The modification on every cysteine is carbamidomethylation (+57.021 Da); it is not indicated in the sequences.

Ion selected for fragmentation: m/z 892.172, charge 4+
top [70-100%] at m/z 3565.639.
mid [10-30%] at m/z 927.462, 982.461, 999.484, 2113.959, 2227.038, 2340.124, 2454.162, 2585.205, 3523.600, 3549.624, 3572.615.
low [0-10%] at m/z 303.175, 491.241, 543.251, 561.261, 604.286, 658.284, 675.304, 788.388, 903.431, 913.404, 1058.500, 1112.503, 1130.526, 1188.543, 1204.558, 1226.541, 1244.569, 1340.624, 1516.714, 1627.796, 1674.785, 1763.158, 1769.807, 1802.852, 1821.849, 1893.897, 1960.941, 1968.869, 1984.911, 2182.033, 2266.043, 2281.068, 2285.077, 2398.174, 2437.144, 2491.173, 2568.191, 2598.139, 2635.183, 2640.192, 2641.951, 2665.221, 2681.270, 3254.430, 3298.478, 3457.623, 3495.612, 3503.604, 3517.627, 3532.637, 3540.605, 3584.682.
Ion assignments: nothing assigned
Leading candidate: none found
Precursor neutral mass: 3564.659 Da

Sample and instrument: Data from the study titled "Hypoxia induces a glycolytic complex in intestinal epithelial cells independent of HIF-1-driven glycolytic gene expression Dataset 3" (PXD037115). Sample origin: Homo sapiens. The study asks how hypoxia promotes glycolysis beyond HIF-1-driven transcription of glycolytic enzymes. Rate-limiting glycolytic enzymes were immunoprecipitated from Caco-2 intestinal epithelial cells kept in normoxia or hypoxia (1% O2), and their interactomes were analysed by mass spectrometry. Sample conditions: strain: Caco-2; material: cells. Enzyme: trypsin. Which instrument? Q Exactive. Note that fragments of known charge are reported as if singly charged.